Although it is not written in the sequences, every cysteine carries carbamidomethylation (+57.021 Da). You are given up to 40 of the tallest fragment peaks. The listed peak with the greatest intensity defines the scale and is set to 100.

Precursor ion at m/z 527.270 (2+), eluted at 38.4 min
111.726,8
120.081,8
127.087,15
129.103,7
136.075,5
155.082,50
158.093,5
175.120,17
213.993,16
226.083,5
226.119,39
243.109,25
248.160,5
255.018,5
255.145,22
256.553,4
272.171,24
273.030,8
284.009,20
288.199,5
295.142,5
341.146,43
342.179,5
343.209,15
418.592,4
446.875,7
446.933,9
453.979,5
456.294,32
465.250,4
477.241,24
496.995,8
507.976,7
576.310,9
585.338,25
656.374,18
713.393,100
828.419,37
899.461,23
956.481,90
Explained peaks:
mz,ion
175.120,y_1
272.171,y_2
343.209,y_3
456.294,y_4
585.338,y_5
656.374,y_6
713.393,y_7
828.419,y_8
899.461,y_9
956.481,y_10
155.082,b_2
226.119,b_3
341.146,b_4
158.093,y_1-NH3
255.145,y_2-NH3
127.087,a_2
Best hit: PGADGAELAPR - 0.99
Mods: none
Monoisotopic mass: 1052.5251 Da
Protein match: Coiled-coil domain-containing protein 117 (CCDC117, Q8IWD4)
Protein positions: 34-44
Protein's organism: Homo sapiens
Observed mass: 1052.525 Da
Residues whose order the peaks leave open: none

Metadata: This one is from Homo sapiens. The spectra were recorded with HCD fragmentation.